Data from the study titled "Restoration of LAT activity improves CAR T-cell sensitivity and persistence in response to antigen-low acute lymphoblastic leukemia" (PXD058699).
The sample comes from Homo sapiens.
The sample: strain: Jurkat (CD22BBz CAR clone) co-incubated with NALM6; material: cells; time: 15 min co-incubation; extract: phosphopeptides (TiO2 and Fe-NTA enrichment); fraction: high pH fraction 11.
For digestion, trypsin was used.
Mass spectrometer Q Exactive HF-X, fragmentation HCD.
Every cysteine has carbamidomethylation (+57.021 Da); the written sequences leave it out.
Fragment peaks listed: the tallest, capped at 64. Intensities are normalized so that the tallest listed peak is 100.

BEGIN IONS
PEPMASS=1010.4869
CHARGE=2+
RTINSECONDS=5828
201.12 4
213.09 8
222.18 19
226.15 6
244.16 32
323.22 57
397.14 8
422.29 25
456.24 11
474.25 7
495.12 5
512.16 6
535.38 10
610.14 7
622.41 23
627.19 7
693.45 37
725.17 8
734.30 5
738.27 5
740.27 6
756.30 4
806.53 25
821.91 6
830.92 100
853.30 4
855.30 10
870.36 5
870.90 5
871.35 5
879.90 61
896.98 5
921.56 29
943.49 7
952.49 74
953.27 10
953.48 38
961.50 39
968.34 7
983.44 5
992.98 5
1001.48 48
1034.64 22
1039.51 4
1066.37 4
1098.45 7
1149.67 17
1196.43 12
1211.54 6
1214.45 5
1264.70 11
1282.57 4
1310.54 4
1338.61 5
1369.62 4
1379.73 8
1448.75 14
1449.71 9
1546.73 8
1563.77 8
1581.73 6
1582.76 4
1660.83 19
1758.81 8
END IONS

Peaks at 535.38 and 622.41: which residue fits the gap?
Gap: 87.03 | Match: serine (S) | Residue mass: 87.03

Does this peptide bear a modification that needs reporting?
Yes. Modification entry: a SILAC label on K2, phosphorylation on S5 and a SILAC label on K18.

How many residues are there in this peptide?
The peptide has 18 residues.

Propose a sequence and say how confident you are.
EK(+4.03)PDS(+79.97)DDDLDIASLVTAK(+4.03) (prob. 0.99)

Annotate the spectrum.
SL internal 201.12; PD internal 213.09; y2+ 222.18; b2-H2O+ 244.16; y3+ 323.22; y4+ 422.29; b4-H2O+ 456.24; b4+ 474.25; PDS(+79.97)D internal 495.12; y5+ 535.38; PDS(+79.97)DD internal 610.14; y6+ 622.41; y7+ 693.45; PDS(+79.97)DDD internal 725.17; b13-H2O++ 734.30; b6-H2O+ 738.27; y8+ 806.53; y16-H3PO4++ 830.92; b7-H2O+ 853.30; y16-H2O++ 870.90; y16++ 879.90; y17-H3PO4++ 896.98; y9+ 921.56; precursor-H3PO4++ 961.50; precursor-H2O++ 1001.48; y10+ 1034.64; y11+ 1149.67; b10-H2O+ 1196.43; b10+ 1214.45; y12+ 1264.70; y13+ 1379.73; y14-H3PO4+ 1448.75; y14+ 1546.73; y15-H3PO4+ 1563.77; y16-H3PO4+ 1660.83; y16+ 1758.81